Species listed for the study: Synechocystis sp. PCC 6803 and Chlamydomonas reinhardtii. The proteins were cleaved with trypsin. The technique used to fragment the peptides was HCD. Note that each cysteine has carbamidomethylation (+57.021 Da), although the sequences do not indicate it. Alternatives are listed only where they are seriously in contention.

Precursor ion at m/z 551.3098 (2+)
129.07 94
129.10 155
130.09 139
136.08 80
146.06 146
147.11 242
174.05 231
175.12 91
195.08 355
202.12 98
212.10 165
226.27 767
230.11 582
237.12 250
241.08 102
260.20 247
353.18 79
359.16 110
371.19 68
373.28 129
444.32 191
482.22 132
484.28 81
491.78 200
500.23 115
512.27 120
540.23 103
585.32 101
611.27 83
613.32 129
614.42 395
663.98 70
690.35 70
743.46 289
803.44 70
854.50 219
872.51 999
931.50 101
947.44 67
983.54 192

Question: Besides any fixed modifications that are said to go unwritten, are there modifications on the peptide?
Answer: No, nothing to report.

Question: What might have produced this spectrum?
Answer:
1) TQEEGLALLK [99%]

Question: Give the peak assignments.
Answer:
129.10: y1-H2O
130.09: y1-NH3
147.11: y1
202.12: a2
212.10: b2-H2O
230.11: b2
260.20: y2
359.16: b3
371.19: internal EGLA
373.28: y3
444.32: y4
491.78: y9-H2O(2+)
614.42: y6
743.46: y7
854.50: y8-H2O
872.51: y8
983.54: y9-NH3

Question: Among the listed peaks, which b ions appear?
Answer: b2 and b3.

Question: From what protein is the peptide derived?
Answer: Large ribosomal subunit protein uL5c (rpl5, Q8HTL1, Chlamydomonas reinhardtii), residues 163 to 172.